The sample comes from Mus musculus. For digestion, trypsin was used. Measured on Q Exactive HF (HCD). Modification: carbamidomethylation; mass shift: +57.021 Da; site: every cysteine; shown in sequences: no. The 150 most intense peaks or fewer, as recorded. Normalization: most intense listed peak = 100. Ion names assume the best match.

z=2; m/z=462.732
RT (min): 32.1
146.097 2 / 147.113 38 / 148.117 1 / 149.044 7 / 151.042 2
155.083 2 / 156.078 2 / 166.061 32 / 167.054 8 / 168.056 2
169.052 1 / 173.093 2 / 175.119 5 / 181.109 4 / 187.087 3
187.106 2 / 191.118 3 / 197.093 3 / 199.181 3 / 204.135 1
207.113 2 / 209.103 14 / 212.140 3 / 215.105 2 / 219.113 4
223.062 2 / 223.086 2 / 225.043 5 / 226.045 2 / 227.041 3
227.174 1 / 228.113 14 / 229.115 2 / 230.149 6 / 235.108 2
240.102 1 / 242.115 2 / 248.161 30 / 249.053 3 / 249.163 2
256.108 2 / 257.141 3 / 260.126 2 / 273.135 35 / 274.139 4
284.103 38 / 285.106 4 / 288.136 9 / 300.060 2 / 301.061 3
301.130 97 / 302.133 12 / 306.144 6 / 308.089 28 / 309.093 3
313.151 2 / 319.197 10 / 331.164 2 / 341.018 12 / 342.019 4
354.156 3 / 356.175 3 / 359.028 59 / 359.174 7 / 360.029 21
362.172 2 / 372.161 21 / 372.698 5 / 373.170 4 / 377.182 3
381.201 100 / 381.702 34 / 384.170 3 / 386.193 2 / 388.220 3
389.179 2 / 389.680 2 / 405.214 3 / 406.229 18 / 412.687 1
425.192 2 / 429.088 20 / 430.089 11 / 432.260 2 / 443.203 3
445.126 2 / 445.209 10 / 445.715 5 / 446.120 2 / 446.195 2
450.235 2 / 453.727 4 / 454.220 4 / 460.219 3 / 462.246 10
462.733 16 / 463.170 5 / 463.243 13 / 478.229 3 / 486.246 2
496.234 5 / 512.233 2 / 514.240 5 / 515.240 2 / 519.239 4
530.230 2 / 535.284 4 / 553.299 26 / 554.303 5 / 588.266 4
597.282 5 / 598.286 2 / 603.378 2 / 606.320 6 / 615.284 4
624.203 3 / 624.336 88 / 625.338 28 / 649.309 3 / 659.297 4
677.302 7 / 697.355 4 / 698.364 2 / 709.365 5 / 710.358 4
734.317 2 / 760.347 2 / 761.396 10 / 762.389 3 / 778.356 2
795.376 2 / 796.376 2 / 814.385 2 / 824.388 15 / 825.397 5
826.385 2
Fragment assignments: 147.11 (y1 +K); 248.16 (y2 +T); 319.20 (y3 +A); 406.23 (y4 +S); 553.30 (y5 +F); 624.34 (y6 +A); 761.40 (y7 +H); 381.20 (y7^2); 301.13 (b2 +YH); 519.24 (b4 +AF); 677.30 (b6 +SA); 778.36 (b7 +T); 230.15 (y2-H2O); 388.22 (y4-H2O); 535.28 (y5-H2O); 606.32 (y6-H2O); 354.16 (b3-H2O); 659.30 (b6-H2O); 760.35 (b7-H2O); 273.14 (a2); 649.31 (a6); 453.73 (precursor-H2O^2); 454.22 (precursor-NH3^2); 462.73 (precursor^2); 155.08 (int. AT-H2O); 173.09 (int. AT); 181.11 (int. HA-CO); 191.12 (int. AF-CO); 207.11 (int. FS-CO); 209.10 (int. HA); 219.11 (int. AF); 235.11 (int. FS); 242.12 (int. SAT-H2O); 260.13 (int. SAT); 288.14 (int. AFS-H2O); 306.14 (int. AFS); 356.18 (int. HAF); 377.18 (int. AFSA); 443.20 (int. HAFS); 148.12 (y1 M+1); 249.16 (y2 M+1); 274.14 (a2 M+1); 302.13 (b2 M+1); 381.70 (y7^2 M+1); 554.30 (y5 M+1); 625.34 (y6 M+1)
Peptide: YHAFSATK (confident)
Formula: C43H61N11O12
Calculated monoisotopic mass: 923.4501 Da
Bond coverage: 7 of 7
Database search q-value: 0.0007
Precursor neutral mass: 923.449 Da
Specificity: one end was not made by the enzyme